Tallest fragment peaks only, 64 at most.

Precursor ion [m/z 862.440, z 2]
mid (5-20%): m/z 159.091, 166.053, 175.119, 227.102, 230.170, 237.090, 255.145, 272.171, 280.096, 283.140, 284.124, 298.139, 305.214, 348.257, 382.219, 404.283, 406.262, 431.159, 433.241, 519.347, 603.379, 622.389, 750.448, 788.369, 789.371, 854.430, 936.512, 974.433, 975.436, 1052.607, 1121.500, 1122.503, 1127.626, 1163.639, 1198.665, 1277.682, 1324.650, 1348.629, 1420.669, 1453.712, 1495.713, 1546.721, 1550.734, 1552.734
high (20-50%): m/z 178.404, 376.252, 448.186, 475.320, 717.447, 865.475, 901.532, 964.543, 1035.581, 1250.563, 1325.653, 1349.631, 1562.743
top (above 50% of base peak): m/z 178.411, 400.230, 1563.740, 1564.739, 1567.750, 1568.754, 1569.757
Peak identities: y3+ at 400.230, b1+ at 376.252, b2+ at 475.320, b3+ at 603.379, y2-NH3+ at 255.145, y2+ at 272.171, b4+ at 750.448, b6+ at 936.512, y1+ at 175.119, y6+ M+1 at 789.371, y6+ at 788.369, cleaved tag at 305.214, b9+ at 1324.650, y3-H2O+ at 382.219, a1+ at 348.257, y11+ at 1348.629, y9+ at 1121.500, y8+ at 974.433, imm W at 159.091
Possible identities:
- [TMTpro]-AVQFGEWSDQPR | 0.99
Modified residues: a TMTpro tag on the N-terminus
Chemical formula: C71[13C]7H115N19[15N]2O23
Monoisotopic mass: 1722.8650 Da
Bonds covered: 8 of 11
Species: Homo sapiens
Neutral mass: 1722.865 Da
Stretches of unproven order: G5-E6, W7-D9

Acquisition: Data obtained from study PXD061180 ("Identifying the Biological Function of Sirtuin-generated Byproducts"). The sample was prepared from Homo sapiens. Conditions of this sample: strain: HCT116; material: cell lysate; extract: soluble fraction after 48-58 °C heat gradient; multiplexed treatments: water control, O-acetyl-ADP-ribose, ADP-ribose, nicotinamide, NAD, AMP (1 mM each). enzyme=trypsin. Instrument: Orbitrap Fusion Lumos (fragmentation by HCD).